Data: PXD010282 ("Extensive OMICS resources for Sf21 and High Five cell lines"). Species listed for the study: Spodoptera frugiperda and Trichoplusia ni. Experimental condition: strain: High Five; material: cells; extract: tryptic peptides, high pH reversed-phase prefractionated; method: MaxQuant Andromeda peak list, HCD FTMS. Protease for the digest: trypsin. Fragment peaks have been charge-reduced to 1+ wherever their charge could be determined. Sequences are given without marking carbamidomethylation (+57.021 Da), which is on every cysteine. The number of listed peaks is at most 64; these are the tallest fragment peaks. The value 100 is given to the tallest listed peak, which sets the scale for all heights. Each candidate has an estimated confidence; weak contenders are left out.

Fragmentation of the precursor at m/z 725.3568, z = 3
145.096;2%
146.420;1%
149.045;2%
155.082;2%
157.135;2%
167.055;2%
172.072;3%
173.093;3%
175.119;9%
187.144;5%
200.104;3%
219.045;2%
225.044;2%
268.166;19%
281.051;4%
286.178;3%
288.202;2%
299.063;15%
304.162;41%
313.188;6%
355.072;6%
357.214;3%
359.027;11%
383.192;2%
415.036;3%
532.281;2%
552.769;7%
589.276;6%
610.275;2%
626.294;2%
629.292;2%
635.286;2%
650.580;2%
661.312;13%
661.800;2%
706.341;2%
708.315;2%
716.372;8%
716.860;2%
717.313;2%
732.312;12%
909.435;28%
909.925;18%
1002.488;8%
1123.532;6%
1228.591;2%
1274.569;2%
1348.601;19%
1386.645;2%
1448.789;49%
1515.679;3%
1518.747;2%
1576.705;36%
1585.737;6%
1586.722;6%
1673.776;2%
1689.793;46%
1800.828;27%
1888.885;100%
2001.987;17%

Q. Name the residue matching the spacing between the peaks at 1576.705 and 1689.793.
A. Observed 113.088, residue mass 113.084, matched to leucine or isoleucine (L/I).

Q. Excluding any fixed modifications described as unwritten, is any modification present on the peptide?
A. No reportable modification.

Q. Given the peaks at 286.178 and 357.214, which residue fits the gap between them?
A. The gap is 71.036, which matches alanine (A), residue mass 71.037.

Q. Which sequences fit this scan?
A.
  ATIAQLLDEDRTADELDER	very strong

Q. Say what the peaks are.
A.
145.096	a2
155.082	b2-H2O
173.093	b2
175.119	y1
200.104	int AQ
268.166	b3-H2O
286.178	b3
304.162	y2
313.188	int IAQ
357.214	b4
532.281	y4
552.769	y9(2+)
610.275	y10(2+)
661.312	y5
732.312	y12(2+)
909.435	y15(2+)
1348.601	y11
1576.705	y13
1689.793	y14
1800.828	y15-NH3
1888.885	y16
2001.987	y17